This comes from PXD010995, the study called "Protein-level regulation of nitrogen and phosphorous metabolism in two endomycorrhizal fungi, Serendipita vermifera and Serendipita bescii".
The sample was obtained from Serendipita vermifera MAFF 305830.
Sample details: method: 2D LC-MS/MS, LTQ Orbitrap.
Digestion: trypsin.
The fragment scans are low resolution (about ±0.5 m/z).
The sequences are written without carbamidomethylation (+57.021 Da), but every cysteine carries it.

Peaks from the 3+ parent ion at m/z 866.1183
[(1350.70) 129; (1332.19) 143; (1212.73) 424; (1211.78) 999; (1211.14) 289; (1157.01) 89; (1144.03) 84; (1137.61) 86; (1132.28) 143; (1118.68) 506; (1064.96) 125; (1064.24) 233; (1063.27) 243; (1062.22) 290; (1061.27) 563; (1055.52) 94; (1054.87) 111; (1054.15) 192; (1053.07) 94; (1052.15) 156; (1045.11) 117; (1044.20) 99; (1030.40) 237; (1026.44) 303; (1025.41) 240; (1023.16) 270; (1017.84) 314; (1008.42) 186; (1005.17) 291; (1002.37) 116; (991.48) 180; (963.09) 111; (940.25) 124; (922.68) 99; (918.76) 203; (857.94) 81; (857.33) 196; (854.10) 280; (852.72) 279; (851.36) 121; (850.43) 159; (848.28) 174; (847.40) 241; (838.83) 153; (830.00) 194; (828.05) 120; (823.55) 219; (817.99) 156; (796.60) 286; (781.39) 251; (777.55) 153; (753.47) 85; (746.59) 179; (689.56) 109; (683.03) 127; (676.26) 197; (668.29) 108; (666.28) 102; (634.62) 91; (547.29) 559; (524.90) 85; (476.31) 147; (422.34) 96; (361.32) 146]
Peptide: DGLSVPLKLVDNVLQEDNVADGER selected as M+1
How sure: 30%
Alternative assignments: DGLSVPLKLVDNVLQEDN(deam)VADGER (prob. 20%); DGLSVPLKLVDN(deam)VLQEDNVADGER (prob. 5%); DGLSVPLKLVDNVLQ(deam)EDNVADGER (prob. 5%)
Peak assignments (top candidate):
- 361.32: y3
- 476.31: y4
- 547.29: y5
- 796.60: b15^2+
- 857.33: y8-18
- 918.76: b17^2+
- 1025.41: b19^2+
- 1137.61: b11
- 1211.14: b23^2+
- 1350.70: b13